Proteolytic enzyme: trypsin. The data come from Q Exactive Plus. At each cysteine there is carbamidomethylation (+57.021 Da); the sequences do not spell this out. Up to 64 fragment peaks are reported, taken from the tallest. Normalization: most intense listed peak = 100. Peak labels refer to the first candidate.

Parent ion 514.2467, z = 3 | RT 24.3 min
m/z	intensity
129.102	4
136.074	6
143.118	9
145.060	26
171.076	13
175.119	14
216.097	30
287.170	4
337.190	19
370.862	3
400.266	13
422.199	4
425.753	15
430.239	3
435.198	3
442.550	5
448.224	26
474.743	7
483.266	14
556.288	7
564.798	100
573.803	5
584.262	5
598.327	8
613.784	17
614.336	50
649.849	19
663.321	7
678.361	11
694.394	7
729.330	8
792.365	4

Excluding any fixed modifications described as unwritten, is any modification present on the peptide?
Yes. What should be reported: phosphorylation on S11.

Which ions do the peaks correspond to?
ion	m/z
y1 +R	175.119
y3 +PK	400.266
y8++	474.743
y10++ +YD	613.784
y11++ +V	663.321
y11+++	442.550
b2 +SG	145.060
b3 +A	216.097
y7-H3PO4	694.394
y8-H3PO4++	425.753
y9-H3PO4++	483.266
y10-H3PO4++	564.798
y11-H3PO4++	614.336
y12-H3PO4++	649.849
y13-H3PO4++	678.361
internal-YDR	435.198
imm. Y	136.074

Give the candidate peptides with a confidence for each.
SGAVYDRPGAS(ph)PKR
Confidence: 99%